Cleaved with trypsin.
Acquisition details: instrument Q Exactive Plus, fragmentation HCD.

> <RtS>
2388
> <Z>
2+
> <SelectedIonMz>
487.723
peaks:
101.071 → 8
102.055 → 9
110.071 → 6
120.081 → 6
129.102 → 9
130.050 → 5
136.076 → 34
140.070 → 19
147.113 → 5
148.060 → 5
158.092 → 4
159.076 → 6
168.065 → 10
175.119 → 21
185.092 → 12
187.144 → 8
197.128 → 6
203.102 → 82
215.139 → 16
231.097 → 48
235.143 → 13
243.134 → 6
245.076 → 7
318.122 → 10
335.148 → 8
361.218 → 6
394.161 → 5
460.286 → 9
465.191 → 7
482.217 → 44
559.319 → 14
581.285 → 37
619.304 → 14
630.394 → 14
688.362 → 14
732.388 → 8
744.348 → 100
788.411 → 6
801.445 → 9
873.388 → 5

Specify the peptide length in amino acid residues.
A total of 7 residues.

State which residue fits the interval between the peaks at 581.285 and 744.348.
The difference is 163.063, which corresponds to tyrosine (Y), residue mass 163.063.

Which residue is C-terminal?
Arginine, symbol R.

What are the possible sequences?
- TEYVFC(cam)R - 99%

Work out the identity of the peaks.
{"175.119": "y1 +R", "335.148": "y2 +C(cam)", "482.217": "y3 +F", "581.285": "y4 +V", "744.348": "y5 +Y", "873.388": "y6 +E", "231.097": "b2 +TE", "394.161": "b3 +Y", "158.092": "y1-17", "318.122": "y2-17", "465.191": "y3-17", "203.102": "a2", "102.055": "imm E", "120.081": "imm F", "136.076": "imm Y"}

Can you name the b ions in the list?
b2 and b3.

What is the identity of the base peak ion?
m/z 744.348 = y5; the last 5 residues (YVFCR), charge 1+.